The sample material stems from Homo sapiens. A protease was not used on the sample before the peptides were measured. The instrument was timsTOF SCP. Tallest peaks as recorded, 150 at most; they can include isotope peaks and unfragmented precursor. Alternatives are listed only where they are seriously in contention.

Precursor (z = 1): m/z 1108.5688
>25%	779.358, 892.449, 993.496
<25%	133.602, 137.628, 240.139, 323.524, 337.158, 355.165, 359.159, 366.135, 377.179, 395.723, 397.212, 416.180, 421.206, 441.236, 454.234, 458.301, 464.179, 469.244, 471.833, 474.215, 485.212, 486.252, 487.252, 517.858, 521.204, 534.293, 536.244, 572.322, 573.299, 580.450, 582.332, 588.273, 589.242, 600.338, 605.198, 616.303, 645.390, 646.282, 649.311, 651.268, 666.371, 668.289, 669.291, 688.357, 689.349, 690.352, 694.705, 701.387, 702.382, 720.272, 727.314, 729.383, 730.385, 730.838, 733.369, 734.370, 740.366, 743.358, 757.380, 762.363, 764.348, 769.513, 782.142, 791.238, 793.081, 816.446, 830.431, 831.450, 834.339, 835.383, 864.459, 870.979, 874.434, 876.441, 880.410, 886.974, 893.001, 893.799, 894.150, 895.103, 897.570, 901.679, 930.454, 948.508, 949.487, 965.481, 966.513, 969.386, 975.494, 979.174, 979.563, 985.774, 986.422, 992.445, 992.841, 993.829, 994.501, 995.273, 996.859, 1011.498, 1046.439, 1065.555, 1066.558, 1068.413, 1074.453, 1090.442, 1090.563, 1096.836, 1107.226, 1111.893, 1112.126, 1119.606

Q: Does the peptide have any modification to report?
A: No, nothing to report.

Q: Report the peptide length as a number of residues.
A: The peptide is 9 residues long.

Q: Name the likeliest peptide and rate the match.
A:
1) YEKDDKLTP | 99%

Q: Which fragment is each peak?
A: 359.159 (internal-KDD) | 458.301 (y4) | 487.252 (internal-KDDK) | 536.244 (b4) | 651.268 (b5) | 688.357 (y6) | 689.349 (y6 isotope) | 690.352 (y6 2nd isotope) | 779.358 (b6) | 816.446 (y7) | 864.459 (a7) | 874.434 (b7-H2O) | 892.449 (b7) | 975.494 (b8-H2O) | 993.496 (b8) | 994.501 (b8 isotope)

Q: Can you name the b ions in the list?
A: b4, b5, b6, b7 and b8.

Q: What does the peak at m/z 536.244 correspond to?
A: The signal at m/z 536.244 is annotated b4: the first 4 residues (YEKD), charge 1+.